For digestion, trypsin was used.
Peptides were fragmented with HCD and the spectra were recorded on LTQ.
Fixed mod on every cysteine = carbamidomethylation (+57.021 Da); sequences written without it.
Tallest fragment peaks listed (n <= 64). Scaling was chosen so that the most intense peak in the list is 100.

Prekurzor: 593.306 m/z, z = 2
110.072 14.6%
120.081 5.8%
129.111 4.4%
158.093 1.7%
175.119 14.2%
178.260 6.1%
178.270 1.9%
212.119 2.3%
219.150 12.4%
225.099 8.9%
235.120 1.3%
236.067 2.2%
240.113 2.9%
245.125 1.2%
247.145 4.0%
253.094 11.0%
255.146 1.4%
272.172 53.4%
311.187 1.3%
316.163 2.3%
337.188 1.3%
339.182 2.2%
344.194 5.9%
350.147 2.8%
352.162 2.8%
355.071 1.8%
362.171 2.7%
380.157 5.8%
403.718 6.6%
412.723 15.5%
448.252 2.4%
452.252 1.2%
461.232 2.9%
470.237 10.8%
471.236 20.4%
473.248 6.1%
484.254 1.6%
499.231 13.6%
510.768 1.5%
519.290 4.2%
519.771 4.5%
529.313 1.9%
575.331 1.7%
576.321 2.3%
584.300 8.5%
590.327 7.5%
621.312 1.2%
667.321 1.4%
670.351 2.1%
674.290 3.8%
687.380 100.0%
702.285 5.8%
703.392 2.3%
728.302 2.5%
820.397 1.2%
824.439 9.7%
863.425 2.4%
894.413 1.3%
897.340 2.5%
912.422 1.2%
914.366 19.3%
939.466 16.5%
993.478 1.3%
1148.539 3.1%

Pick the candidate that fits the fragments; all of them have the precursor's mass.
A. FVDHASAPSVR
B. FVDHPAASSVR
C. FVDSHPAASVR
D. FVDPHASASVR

Select B (FVDHPAASSVR). b and y ion matches: 13 for A, 16 for B, 9 for C and 12 for D.

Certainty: very strong
Ion assignments:
175.119	y1
448.252	y4
519.290	y5
590.327	y6
687.380	y7
344.194	y7^2
824.439	y8
412.723	y8^2
939.466	y9
470.237	y9^2
519.771	y10^2
247.145	b2
362.171	b3
499.231	b4
667.321	b6
912.422	b9
158.093	y1-NH3
670.351	y7-NH3
403.718	y8-H2O^2
461.232	y9-H2O^2
510.768	y10-H2O^2
894.413	b9-H2O
993.478	b10-H2O
219.150	a2
471.236	a4
584.300	precursor-H2O^2
225.099	int(DH-CO)
235.120	int(HP)
253.094	int(DH)
350.147	int(DHP)
352.162	int(VDH)
110.072	H immonium
120.081	F immonium